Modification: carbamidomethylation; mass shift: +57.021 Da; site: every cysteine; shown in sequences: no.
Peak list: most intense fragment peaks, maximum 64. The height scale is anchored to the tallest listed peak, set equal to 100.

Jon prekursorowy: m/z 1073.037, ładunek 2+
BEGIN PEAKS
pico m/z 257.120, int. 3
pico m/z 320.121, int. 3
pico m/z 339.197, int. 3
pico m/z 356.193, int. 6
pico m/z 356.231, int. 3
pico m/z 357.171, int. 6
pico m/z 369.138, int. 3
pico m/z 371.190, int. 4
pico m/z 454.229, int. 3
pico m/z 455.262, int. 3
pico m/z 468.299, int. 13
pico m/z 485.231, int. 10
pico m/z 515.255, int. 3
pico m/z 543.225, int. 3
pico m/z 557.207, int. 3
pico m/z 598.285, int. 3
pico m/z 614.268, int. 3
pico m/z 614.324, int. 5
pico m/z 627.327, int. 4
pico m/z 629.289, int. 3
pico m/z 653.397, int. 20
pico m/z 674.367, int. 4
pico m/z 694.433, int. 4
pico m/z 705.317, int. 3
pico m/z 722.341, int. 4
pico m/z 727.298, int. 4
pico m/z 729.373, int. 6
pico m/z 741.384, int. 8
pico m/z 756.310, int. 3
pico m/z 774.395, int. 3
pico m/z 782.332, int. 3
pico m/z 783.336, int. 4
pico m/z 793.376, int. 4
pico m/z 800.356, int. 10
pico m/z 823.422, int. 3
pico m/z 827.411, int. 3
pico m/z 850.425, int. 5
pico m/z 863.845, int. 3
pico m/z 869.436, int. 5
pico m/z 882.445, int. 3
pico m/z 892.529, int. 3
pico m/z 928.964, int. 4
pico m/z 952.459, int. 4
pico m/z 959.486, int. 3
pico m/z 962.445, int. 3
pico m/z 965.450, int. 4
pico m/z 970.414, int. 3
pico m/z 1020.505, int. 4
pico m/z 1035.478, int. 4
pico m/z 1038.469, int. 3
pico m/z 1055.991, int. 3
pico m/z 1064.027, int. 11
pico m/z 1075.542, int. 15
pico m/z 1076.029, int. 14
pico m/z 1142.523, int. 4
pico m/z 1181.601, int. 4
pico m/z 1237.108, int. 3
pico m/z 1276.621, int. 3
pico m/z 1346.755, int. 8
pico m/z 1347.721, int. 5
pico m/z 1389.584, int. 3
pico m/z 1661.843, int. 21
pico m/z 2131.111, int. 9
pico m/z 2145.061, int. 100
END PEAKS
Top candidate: LQELEQQLQAQNDEMLSK, highly likely
Modified residues: none
Source protein: UBX domain-containing protein 11 (Ubxn11, Q9D572)
Protein's organism: Mus musculus
Residues whose order the peaks leave open: L1-Q2, L4-Q6, L8-Q9, A10-N12, D13-K18
Assigned peaks: 371.190 b3, 705.317 y6-NH3, 722.341 y6, 741.384 b6, 869.436 b7, 952.459 y16++, 1035.478 y9, 1064.027 prec-H2O++, 1276.621 y11, 2145.061 prec

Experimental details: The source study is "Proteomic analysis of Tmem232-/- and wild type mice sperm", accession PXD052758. The sample analysed here came from Mus musculus. The sample: material: sperm from caudal epididymis; time: 8 weeks old; multiplexed genotypes: Tmem232 knockout and wild type. Proteins were cut into peptides with trypsin. Data acquired on timsTOF Pro. Fragment peaks have been charge-reduced to 1+ wherever their charge could be determined.